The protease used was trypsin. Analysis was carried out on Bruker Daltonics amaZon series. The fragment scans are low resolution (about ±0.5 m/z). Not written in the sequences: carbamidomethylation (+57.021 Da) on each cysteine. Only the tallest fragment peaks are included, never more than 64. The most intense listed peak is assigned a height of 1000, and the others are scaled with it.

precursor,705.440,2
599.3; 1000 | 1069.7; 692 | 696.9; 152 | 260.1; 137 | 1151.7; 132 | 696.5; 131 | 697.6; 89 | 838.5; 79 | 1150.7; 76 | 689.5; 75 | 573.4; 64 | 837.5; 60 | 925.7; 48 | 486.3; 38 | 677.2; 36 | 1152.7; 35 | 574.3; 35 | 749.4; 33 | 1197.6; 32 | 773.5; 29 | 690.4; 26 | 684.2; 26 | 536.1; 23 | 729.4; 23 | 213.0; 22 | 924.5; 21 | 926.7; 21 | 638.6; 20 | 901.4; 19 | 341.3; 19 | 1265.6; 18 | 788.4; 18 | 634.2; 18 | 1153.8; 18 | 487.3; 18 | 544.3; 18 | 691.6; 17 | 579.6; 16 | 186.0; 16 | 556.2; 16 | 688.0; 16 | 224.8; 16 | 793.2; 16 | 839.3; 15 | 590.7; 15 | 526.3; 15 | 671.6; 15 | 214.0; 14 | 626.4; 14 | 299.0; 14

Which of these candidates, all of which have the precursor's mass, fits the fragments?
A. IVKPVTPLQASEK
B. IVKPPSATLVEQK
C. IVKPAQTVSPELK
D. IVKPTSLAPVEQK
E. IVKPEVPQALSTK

Result: C, IVKPAQTVSPELK. Counting the matched b and y ions gives 7 for A, 7 for B, 13 for C, 8 for D and 6 for E.

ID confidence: 99%
Fragment annotation: [(260.1, "y2"), (486.3, "y4"), (573.4, "y5"), (773.5, "y7"), (1069.7, "y10"), (1197.6, "y11"), (599.3, "y11^2"), (213.0, "b2"), (837.5, "b8"), (924.5, "b9"), (1150.7, "b11"), (696.5, "precursor-H2O^2")]